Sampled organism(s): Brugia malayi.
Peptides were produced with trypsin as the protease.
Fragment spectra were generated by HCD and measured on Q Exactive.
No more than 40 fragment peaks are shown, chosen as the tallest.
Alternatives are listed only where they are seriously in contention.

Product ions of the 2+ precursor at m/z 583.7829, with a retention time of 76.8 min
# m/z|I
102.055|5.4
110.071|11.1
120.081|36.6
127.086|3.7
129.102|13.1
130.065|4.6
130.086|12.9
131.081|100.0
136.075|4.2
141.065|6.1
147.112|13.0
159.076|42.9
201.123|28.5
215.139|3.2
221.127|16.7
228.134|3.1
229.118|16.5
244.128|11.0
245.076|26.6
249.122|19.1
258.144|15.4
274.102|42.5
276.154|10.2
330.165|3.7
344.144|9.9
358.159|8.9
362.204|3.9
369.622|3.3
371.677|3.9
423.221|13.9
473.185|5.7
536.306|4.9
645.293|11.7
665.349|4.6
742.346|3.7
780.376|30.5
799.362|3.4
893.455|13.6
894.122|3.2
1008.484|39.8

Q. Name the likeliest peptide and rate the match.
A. SADLDELFEK [confident, 99%]

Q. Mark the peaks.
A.
102.055: imm. E
120.081: imm. F
129.102: y1-H2O+
130.086: y1-NH3+
131.081: a2+
141.065: b2-H2O+
147.112: y1+
159.076: b2+
201.123: internal DL-CO
229.118: internal DL
245.076: internal DE
258.144: y2-H2O+
274.102: b3+
276.154: y2+
344.144: internal DLD
358.159: internal LDE
423.221: y3+
473.185: internal DLDE
536.306: y4+
665.349: y5+
780.376: y6+
893.455: y7+
1008.484: y8+

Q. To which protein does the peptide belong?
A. Bm5116 (Bm1_29220, A0A0K0JHL4), residues 110 to 119.